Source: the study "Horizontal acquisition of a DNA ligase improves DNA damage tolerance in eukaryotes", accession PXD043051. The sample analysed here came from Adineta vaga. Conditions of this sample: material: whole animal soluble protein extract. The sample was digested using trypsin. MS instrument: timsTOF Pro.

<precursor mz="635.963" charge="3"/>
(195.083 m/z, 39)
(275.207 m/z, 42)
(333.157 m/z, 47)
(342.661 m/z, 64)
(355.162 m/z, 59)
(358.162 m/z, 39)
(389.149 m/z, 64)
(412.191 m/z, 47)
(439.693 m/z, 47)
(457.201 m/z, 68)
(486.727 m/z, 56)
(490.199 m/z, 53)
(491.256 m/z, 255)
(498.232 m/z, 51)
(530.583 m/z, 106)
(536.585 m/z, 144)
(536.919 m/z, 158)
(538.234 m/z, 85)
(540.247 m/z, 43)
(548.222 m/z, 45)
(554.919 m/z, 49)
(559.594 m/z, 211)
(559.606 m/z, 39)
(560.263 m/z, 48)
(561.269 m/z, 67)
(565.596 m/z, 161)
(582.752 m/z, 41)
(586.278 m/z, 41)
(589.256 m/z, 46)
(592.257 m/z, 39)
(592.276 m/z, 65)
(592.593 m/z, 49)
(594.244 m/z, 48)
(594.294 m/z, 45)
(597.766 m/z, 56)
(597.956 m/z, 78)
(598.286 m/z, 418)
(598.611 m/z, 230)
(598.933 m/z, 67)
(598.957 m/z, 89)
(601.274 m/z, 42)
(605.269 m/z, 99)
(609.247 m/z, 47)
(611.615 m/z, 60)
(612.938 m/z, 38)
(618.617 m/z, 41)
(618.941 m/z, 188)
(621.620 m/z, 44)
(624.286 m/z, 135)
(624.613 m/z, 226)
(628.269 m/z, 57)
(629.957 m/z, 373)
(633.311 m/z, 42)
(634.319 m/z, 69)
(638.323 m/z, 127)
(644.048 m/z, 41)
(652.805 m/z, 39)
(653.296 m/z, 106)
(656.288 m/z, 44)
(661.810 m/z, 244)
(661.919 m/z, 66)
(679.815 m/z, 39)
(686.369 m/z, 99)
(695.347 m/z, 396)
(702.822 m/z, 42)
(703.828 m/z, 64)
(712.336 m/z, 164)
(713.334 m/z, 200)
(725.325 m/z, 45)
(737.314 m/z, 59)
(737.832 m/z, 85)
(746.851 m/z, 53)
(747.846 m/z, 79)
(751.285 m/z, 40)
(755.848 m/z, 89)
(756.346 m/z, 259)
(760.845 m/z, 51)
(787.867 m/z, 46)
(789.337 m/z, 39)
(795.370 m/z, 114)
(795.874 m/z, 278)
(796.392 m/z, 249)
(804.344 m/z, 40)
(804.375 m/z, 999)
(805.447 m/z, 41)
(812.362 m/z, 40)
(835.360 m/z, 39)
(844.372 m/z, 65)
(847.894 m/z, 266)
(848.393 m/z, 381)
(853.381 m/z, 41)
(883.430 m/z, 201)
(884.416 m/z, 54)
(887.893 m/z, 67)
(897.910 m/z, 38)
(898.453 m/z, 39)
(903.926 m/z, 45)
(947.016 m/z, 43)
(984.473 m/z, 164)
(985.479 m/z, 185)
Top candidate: NPSPSTGGSHTSTGFGGTTR (99%)
Monoisotopic mass: 1904.8613 Da | Explained intensity: 51% | From protein: Store-operated calcium entry-associated regulatory factor (B2ZF86) | Position in protein: 307-326 | Neutral mass: 1904.867 Da
Ions assigned: y5 = 491.256 | y6 +F = 638.323 | y7 +G = 695.347 | y8 +T = 796.392 | y9 +S = 883.430 | y10 +T = 984.473 | y11++ +H = 561.269 | y14++ +GGS = 661.810 | y15++ +T = 712.336 | y16++ +S = 755.848 | y17++ +P = 804.375 | y17+++ = 536.585 | y18++ +S = 847.894 | y18+++ = 565.596 | y13-H2O++ = 624.286 | y14-H2O++ = 652.805 | y14-NH3++ = 653.296 | y15-NH3++ = 703.828 | y16-H2O++ = 746.851 | y17-H2O++ = 795.370 | y17-NH3++ = 795.874 | y19-NH3++ = 887.893 | b13-NH3++ = 597.766 | p-H2O+++ = 629.957 | y17+++ isotope = 536.919 | y18++ isotope = 848.393 | y10 isotope = 985.479